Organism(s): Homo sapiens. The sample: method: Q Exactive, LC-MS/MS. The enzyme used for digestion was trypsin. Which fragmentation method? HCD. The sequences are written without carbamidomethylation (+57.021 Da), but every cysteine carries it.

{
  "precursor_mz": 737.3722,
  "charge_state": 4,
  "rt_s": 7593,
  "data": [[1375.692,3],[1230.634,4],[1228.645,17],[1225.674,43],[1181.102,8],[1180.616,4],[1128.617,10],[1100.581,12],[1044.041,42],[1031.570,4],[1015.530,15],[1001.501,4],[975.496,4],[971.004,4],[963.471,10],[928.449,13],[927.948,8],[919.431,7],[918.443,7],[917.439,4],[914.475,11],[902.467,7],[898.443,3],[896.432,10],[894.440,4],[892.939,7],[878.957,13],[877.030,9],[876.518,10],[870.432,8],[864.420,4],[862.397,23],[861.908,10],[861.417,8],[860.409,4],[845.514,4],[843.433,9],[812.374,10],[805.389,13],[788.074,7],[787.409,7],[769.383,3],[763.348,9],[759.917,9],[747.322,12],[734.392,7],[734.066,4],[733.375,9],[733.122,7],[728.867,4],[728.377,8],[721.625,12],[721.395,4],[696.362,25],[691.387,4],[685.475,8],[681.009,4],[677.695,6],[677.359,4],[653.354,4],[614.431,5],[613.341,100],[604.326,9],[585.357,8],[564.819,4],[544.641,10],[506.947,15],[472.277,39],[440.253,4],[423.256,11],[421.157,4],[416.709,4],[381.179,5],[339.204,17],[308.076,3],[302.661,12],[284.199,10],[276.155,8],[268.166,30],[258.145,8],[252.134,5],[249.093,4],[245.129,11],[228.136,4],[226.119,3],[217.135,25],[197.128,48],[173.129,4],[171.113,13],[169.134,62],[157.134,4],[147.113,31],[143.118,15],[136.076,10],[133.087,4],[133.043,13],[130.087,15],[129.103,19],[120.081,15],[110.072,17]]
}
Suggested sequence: PVAATM(+15.99)CIGPEGDLHGVPPGECAVRLVK
Certainty: high, 99%
Modified residues: oxidation on M6; Theoretical neutral mass: 2945.4562 Da; Precursor mass error: +1.2 ppm; Intensity explained: 61%; Backbone bonds with an ion: 19 of 27; Protein: Betaine--homocysteine S-methyltransferase 1 (BHMT, Q93088); Species: Homo sapiens; Observed mass: 2945.460 Da; Order not shown by the fragments: P1-V2, P10-E11, G12-D13, G16-V17, G20-E21, V24-V27
Peaks accounted for:
110.072  immonium H
129.103  y1-18
130.087  y1-17
133.043  immonium C(cam)
143.118  internal VA-28
147.113  y1
169.134  a2
171.113  internal VA
197.128  b2
249.093  internal TM(+15.99)
252.134  internal PPG
268.166  b3
308.076  internal M(+15.99)C
339.204  b4
381.179  internal PPGE
421.157  internal M(+15.99)CI
423.256  y7^2+
440.253  b5
506.947  y14^3+
544.641  y15^3+
564.819  y10^2+
604.326  y11-18^2+
613.341  y11^2+
614.431  y5
677.359  y19^3+
677.695  y19^3+ M+1
685.475  y6
691.387  y13^2+
696.362  y20^3+
733.122  parent-17^4+
733.375  parent-17^4+ M+1
734.066  y21^3+
747.322  b7
759.917  y14^2+
787.409  y22^3+
845.514  y7
860.409  b8
861.417  b17^2+
902.467  y17^2+
917.439  b9
1015.530  y19^2+
1031.570  y9
1044.041  y20^2+
1100.581  y21^2+
1128.617  y10
1180.616  y22^2+
1225.674  y11
1375.692  y26^2+